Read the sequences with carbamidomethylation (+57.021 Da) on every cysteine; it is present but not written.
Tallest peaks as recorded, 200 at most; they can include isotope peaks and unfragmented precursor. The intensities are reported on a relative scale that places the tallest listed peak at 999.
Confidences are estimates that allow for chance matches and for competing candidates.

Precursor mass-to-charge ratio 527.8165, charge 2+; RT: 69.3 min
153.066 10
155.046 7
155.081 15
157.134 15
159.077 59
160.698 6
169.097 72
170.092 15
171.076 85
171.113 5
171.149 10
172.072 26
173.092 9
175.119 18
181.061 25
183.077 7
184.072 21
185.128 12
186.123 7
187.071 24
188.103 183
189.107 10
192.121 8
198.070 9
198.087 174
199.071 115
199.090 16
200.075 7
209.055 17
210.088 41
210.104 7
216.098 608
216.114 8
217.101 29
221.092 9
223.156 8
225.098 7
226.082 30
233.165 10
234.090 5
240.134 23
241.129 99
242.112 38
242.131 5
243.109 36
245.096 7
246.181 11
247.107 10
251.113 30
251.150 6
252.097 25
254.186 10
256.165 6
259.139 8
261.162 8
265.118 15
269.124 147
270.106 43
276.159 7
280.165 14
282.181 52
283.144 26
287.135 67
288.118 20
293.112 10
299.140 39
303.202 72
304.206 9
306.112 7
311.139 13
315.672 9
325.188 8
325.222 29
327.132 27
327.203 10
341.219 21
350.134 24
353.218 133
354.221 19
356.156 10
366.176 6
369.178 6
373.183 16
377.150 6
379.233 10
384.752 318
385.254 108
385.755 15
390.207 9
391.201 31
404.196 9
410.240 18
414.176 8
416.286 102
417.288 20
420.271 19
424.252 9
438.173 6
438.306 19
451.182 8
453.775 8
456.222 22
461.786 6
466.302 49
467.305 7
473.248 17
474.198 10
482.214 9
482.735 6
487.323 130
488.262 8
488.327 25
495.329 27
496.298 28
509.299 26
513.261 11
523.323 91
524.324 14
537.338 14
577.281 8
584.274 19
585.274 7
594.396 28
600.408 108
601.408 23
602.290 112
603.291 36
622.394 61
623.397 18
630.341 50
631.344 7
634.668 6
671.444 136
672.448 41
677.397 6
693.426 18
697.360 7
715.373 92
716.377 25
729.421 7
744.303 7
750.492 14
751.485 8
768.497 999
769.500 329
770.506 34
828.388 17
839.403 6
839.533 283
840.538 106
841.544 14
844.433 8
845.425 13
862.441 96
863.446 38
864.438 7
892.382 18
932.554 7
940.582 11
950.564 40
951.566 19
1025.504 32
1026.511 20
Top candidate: NTAPAIALGVK, probability 0.99
Modifications: none
Formula: C47H83N13O14
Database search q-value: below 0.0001
From protein: mannose-1-phosphate guanylyltransferase (xanB, O66852)
Protein positions: 86-96
Protein's organism: Aquifex aeolicus
Observed mass: 1053.618 Da
Order not shown by the fragments: V10-K11
Marked peaks: 155.081 -> TA-H2O internal, 157.134 -> AI-CO internal, 169.097 -> AP internal, 171.113 -> LG internal, 173.092 -> TA internal, 185.128 -> AI internal, 188.103 -> a2, 189.107 -> a2 iso1, 198.087 -> b2-H2O, 199.071 -> b2-NH3, 199.090 -> b2-H2O iso1, 200.075 -> b2-NH3 iso1, 216.098 -> b2, 217.101 -> b2 iso1, 240.134 -> APA internal, 246.181 -> y2, 256.165 -> AIA internal, 259.139 -> a3, 269.124 -> b3-H2O, 270.106 -> b3-NH3, 282.181 -> PAI internal, 287.135 -> b3, 303.202 -> y3, 304.206 -> y3 iso1, 341.219 -> ALGV internal, 353.218 -> APAI internal, 354.221 -> APAI internal iso1, 366.176 -> b4-H2O, 384.752 -> y8++, 385.254 -> y8++ iso1, 385.755 -> y8++ iso2, 416.286 -> y4, 417.288 -> y4 iso1, 420.271 -> y9++, 461.786 -> y10-H2O++, 466.302 -> PAIAL internal, 467.305 -> PAIAL internal iso1, 487.323 -> y5, 488.327 -> y5 iso1, 523.323 -> PAIALG internal, 524.324 -> PAIALG internal iso1, 600.408 -> y6, 601.408 -> y6 iso1, 671.444 -> y7, 672.448 -> y7 iso1, 768.497 -> y8, 769.500 -> y8 iso1, 770.506 -> y8 iso2, 839.533 -> y9, 840.538 -> y9 iso1, 841.544 -> y9 iso2, 940.582 -> y10

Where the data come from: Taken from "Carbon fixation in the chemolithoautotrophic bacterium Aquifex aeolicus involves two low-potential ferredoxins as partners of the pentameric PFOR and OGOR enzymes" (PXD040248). The sample analysed here came from Aquifex aeolicus. Experimental condition: strain: VF5; material: cells; medium: SME mineral medium with H2/CO2 and thiosulfate; time: late exponential phase; extract: soluble fraction. The proteins had been digested by trypsin. Recorded with HCD fragmentation (instrument: Q Exactive).